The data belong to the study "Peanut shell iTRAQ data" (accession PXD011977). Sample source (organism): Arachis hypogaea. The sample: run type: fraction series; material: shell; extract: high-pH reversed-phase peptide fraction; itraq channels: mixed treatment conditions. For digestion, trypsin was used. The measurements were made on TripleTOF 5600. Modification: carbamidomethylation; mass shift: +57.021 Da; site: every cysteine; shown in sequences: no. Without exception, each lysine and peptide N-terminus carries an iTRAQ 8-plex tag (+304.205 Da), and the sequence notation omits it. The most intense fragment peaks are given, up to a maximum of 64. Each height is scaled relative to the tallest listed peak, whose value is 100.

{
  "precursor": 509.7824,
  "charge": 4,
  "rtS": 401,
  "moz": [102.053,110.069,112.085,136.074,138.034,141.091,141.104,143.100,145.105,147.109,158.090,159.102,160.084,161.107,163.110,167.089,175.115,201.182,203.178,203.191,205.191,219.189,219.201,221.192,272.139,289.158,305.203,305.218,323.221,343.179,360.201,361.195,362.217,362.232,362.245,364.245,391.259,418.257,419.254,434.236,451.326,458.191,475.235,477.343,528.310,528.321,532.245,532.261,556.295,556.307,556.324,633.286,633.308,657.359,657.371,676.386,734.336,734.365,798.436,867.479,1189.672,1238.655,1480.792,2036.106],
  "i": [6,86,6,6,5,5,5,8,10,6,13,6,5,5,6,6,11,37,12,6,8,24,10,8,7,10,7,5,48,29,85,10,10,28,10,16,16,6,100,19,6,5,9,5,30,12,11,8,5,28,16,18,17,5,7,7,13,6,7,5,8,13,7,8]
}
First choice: GGHELSKSTGNAGGR
Confidence in the match: very strong, 99%
Formula: C70[13C]14H142N28[15N]2O28; Error: -0.7 ppm; Matched intensity: 52%; Cleavages seen: 8 of 14; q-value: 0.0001; Precursor neutral mass: 2035.100 Da
Marked peaks:
175.115  y_1+
289.158  y_3+
360.201  y_4+
1238.655  y_10+
676.386  y_11++
1480.792  y_12+
362.232  b_1+
419.254  b_2+
556.307  b_3+
343.179  b_4++
798.436  b_5+
158.090  y_1-NH3+
272.139  y_3-NH3+
867.479  b_6-H2O+
434.236  b_6-H2O++
391.259  a_2+
528.321  a_3+
2036.106  prec+
110.069  immonium H
112.085  immonium R-NH3